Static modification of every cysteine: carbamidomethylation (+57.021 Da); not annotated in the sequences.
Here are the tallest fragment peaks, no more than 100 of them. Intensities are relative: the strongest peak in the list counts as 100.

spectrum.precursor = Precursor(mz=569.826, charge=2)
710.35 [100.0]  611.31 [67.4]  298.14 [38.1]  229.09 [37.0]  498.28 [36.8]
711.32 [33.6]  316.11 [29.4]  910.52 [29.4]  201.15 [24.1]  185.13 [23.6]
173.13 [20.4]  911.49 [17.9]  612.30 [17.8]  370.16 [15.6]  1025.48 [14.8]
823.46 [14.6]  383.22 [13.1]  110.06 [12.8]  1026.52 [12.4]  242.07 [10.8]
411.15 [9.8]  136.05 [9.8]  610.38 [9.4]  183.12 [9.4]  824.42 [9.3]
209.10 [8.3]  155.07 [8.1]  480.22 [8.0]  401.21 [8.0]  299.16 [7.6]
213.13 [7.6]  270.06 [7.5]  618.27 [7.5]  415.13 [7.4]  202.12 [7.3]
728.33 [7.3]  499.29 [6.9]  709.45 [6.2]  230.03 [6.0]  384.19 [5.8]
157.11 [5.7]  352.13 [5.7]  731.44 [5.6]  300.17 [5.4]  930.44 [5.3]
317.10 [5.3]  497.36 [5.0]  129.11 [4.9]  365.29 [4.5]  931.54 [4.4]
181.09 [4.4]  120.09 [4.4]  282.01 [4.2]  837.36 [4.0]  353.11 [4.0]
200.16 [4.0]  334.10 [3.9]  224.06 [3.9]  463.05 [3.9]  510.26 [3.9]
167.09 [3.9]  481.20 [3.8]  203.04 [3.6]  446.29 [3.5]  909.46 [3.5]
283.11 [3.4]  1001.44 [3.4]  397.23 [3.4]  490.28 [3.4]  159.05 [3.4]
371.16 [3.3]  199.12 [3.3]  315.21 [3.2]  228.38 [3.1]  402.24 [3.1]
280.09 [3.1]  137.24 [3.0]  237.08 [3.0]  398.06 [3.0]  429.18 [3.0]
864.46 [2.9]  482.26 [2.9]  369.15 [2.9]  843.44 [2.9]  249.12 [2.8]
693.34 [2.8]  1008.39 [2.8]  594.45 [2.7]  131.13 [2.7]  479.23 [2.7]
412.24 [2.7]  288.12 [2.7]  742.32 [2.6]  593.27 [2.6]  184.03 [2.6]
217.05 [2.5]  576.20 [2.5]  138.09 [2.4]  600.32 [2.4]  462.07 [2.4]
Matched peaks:
y1-H2O 167.09
y1 185.13
a2 201.15
y2-H2O 224.06
b2 229.09
y2 242.07
a3 288.12
b3-H2O 298.14
b3 316.11
y3-H2O 352.13
y3 370.16
y3 M+1 371.16
a4 401.21
b4-H2O 411.15
b4 429.18
y4-H2O 480.22
y4 498.28
y4 M+1 499.29
b5-H2O 510.26
y5 611.31
y5 M+1 612.30
y6-NH3 693.34
y6 710.35
y6 M+1 711.32
y7 823.46
y7 M+1 824.42
y8 910.52
y8 M+1 911.49
y9 1025.48
Possible identities:
- LDSIVIQQGR(+10), probability 99%
PTMs: a heavy SILAC label on R10
Elemental formula: C42[13C]6H85N11[15N]4O16
Theoretical neutral mass: 1137.6381 Da
Share of listed intensity explained: 62%
Backbone bonds with an ion: 9 of 9
Precursor neutral mass: 1137.637 Da

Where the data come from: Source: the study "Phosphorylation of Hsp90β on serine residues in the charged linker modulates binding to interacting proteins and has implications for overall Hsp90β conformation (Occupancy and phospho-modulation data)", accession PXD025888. Sample: Homo sapiens. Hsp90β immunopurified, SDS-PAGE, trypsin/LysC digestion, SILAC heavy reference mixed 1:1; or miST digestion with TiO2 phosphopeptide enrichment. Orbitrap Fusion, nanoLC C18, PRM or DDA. Which instrument? Orbitrap Fusion. Expect fragment mass errors of up to 0.5 m/z.